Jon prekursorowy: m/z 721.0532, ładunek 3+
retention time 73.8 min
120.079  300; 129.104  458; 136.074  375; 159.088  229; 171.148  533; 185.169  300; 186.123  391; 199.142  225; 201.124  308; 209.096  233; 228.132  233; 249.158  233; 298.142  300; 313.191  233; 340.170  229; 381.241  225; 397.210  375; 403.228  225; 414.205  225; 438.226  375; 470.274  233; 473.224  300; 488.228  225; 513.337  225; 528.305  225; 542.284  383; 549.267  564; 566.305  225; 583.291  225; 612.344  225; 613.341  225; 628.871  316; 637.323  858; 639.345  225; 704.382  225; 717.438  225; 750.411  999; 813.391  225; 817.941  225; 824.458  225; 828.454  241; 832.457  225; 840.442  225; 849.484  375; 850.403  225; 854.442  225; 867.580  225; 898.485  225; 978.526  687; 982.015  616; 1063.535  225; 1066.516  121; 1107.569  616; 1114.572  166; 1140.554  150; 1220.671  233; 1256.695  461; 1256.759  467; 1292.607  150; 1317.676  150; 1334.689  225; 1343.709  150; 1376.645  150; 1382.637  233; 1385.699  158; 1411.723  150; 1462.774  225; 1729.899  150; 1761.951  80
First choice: VVSELNGKNLEEVIAQGFSK
Match confidence: 99%
Competing matches: -
PTMs: none
Molecular formula: C95H157N25O32
Theoretical neutral mass: 2160.1426 Da
Precursor error: -2.3 ppm
Intensity explained: 41%
Bonds covered: 10 of 19
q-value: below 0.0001
Observed mass: 2160.138 Da
Order not shown by the fragments: S3-L5, N6-G7, A15-K20
Annotated peaks: immonium F (120.079); y1-18 (129.104); a2 (171.148); b2 (199.142); b4-18 (397.210); b5 (528.305); y5-17 (549.267); y6 (637.323); y7 (750.411); y8-17 (832.457); y8 (849.484); y9 (978.526); y18(2+) (982.015); y10 (1107.569); y11 (1220.671); y12-17 (1317.676); y12 (1334.689); b13 (1411.723); y13 (1462.774); y16-17 (1729.899)

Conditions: The material is from Cyprinus carpio. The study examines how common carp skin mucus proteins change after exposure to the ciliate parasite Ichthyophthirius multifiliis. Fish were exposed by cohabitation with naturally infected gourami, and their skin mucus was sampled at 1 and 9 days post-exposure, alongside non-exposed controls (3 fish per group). Cleavage enzyme: trypsin. The mass spectrometer was TripleTOF 5600.